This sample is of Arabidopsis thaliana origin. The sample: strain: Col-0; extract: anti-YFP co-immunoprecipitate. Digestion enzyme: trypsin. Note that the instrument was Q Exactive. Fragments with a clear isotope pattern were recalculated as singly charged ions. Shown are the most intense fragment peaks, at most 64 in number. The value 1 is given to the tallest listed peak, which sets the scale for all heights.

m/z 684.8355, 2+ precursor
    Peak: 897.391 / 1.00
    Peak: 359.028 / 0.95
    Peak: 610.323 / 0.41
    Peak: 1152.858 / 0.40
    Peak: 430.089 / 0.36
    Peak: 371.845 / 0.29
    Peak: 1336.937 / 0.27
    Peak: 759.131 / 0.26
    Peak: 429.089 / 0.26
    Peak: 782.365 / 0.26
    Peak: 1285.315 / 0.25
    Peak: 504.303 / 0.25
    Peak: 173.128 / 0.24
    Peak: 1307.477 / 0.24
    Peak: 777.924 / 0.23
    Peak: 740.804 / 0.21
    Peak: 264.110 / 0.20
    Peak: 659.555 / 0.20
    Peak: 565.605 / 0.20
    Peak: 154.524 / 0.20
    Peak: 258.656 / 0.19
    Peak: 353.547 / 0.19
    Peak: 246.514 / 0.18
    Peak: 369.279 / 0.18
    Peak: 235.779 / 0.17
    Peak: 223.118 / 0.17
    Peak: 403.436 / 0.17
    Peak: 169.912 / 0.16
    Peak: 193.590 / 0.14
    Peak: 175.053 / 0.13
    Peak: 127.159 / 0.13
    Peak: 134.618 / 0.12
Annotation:
y5	610.32
y7	782.37
y8	897.39
a2	173.13
Call: SLTGLDGDTQFSK (confidence 90%)
Modified residues: none
Elemental formula: C58H93N15O23
Bond coverage: 3 of 12
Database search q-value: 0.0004
Neutral mass: 1367.656 Da
Residues the ladder does not order: S1-L5, G7-D8, T9-K13